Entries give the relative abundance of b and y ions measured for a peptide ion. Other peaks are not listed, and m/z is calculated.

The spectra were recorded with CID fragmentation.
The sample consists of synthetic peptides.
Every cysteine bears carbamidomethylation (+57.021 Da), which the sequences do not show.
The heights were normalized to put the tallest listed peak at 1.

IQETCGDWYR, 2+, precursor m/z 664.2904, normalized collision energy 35
242.1499[0.210] <b2>
338.1823[0.090] <y2>
371.1925[0.120] <b3>
428.6740[0.010] <y6 2+>
472.2402[0.060] <b4>
479.1978[0.010] <y7 2+>
524.2616[0.130] <y3>
607.7484[0.150] <y9 2+>
632.2708[0.070] <b5>
639.2885[0.040] <y4>
696.3100[0.200] <y5>
804.3193[0.080] <b7>
856.3406[0.250] <y6>
957.3883[0.400] <y7>
990.3986[0.060] <b8>
1086.4309[1.000] <y8>
1153.4619[0.040] <b9>

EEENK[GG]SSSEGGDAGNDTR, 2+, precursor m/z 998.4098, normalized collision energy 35
391.1936[0.040] <y3>
502.1780[0.020] <b4>
505.2365[0.040] <y4>
562.2579[0.250] <y5>
624.7524[0.010] <b11 2+>
633.2951[1.000] <y6>
682.2659[0.010] <b12 2+>
744.3159[0.180] <b5>
748.3220[0.510] <y7>
803.3166[0.020] <b15 2+>
805.3435[0.660] <y8>
831.3479[0.100] <b6>
860.8301[0.130] <b16 2+>
862.3649[0.750] <y9>
869.3672[0.210] <y16 2+>
911.3539[0.030] <b17 2+>
918.3799[0.080] <b7>
933.8884[0.140] <y17 2+>
991.4075[0.070] <y10>
1078.4396[0.310] <y11>
1134.4546[0.150] <b9>
1165.4716[0.510] <y12>
1191.4761[0.010] <b10>
1248.4974[0.040] <b11>
1252.5037[0.770] <y13>
1363.5244[0.270] <b12>
1434.5615[0.150] <b13>
1494.6415[0.100] <y14>
1605.6260[0.020] <b15>
1608.6844[0.020] <y15>
1720.6528[0.200] <b16>
1821.7006[0.050] <b17>

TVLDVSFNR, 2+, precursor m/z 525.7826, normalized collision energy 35
175.1190[0.030] <y1>
201.1234[0.320] <b2>
289.1619[0.040] <y2>
314.2074[0.090] <b3>
425.7245[0.220] <y7 2+>
429.2344[0.100] <b4>
436.2303[0.140] <y3>
475.2587[0.020] <y8 2+>
615.3348[0.060] <b6>
622.3307[0.160] <y5>
737.3577[0.310] <y6>
762.4033[0.010] <b7>
850.4418[1.000] <y7>

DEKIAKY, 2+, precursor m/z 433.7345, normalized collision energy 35
182.0812[0.475] <y1>
245.0768[0.150] <b2>
310.1761[0.200] <y2>
311.6998[0.225] <y5 2+>
343.1976[0.213] <b6 2+>
373.1718[0.075] <b3>
376.2211[1.000] <y6 2+>
381.2133[0.262] <y3>
486.2558[0.250] <b4>
494.2973[0.350] <y4>
557.2930[0.275] <b5>
622.3923[0.363] <y5>
685.3879[0.387] <b6>

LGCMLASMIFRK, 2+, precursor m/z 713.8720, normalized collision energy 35
303.2139[0.066] <y2>
331.1435[0.197] <b3>
426.7416[0.033] <y7 2+>
450.2823[0.148] <y3>
462.1839[0.115] <b4>
548.8039[0.082] <y9 2+>
563.3664[0.246] <y4>
575.2680[0.148] <b5>
628.8193[0.508] <y10 2+>
640.8193[0.098] <b11 2+>
646.3051[0.131] <b6>
657.3300[0.377] <y11 2+>
694.4069[0.279] <y5>
733.3372[0.033] <b7>
781.4389[0.656] <y6>
852.4760[1.000] <y7>
864.3776[0.066] <b8>
965.5601[0.492] <y8>
977.4617[0.033] <b9>
1096.6006[0.229] <y9>
1124.5302[0.016] <b10>
1256.6312[0.016] <y10>
1280.6312[0.115] <b11>